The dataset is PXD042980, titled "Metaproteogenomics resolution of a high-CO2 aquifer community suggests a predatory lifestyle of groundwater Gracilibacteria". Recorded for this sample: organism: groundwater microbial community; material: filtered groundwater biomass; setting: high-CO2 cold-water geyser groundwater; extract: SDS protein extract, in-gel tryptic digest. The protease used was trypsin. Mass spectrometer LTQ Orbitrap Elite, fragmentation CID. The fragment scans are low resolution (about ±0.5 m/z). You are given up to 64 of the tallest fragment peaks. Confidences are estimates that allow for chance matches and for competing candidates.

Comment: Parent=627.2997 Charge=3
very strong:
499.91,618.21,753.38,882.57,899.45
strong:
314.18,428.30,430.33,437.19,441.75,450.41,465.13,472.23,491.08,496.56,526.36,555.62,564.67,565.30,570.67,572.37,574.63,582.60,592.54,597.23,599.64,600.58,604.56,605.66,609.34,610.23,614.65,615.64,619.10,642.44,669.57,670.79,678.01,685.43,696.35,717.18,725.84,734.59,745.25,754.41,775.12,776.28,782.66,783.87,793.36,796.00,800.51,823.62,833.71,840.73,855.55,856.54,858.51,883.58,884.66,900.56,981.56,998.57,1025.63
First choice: SLQNELDVVEGMQFDR
Match confidence: very strong, 99%
Alternative assignments: n/a
Formula: C79H126N22O29S | Calculated monoisotopic mass: 1878.8782 Da | Cleavages seen: 11 of 15 | Observed mass: 1878.877 Da | Order not fixed by the main ion series: S1-L2, Q3-E5, D15-R16
Fragment annotation: 437.19: y3; 450.41: b8++; 499.91: b9++; 565.30: y4; 572.37: b5; 685.43: b6; 696.35: y5; 753.38: y6; 754.41: y6 isotope; 796.00: b14++; 800.51: b7; 840.73: y14++; 882.57: y7; 883.58: y7 isotope; 899.45: b8; 900.56: b8 isotope; 981.56: y8 or b9-NH3; 998.57: b9